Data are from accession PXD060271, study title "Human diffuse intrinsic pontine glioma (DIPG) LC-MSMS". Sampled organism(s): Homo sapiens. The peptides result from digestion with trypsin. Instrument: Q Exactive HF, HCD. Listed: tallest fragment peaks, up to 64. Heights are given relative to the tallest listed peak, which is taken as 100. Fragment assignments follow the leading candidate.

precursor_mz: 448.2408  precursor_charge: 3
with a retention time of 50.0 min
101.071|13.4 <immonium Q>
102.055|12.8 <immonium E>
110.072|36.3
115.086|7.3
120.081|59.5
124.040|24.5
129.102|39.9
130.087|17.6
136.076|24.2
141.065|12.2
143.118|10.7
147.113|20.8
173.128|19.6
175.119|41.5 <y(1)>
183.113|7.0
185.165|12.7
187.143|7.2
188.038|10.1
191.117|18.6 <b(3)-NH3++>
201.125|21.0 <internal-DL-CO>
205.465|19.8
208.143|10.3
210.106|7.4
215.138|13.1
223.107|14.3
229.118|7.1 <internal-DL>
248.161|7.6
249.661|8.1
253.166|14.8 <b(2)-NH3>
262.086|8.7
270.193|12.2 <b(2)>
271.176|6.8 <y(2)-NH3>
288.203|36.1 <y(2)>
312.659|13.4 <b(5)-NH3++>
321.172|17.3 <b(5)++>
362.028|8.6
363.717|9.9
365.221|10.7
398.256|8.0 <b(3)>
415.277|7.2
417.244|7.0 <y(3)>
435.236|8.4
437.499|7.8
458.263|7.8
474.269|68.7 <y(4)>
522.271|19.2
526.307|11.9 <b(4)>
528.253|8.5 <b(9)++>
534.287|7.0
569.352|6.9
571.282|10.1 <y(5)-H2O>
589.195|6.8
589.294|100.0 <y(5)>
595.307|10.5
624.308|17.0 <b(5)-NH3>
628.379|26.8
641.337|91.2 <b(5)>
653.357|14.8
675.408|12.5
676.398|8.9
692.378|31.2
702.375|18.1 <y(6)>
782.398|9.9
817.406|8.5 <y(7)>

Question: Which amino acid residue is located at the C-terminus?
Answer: Arginine, i.e. R.

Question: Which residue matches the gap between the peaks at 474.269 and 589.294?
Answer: Peak-to-peak difference 115.025; matches aspartate (D), residue mass 115.027.

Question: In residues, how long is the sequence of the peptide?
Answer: 11 amino acid residues.

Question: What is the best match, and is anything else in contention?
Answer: LRQQDLDGELR (0.99)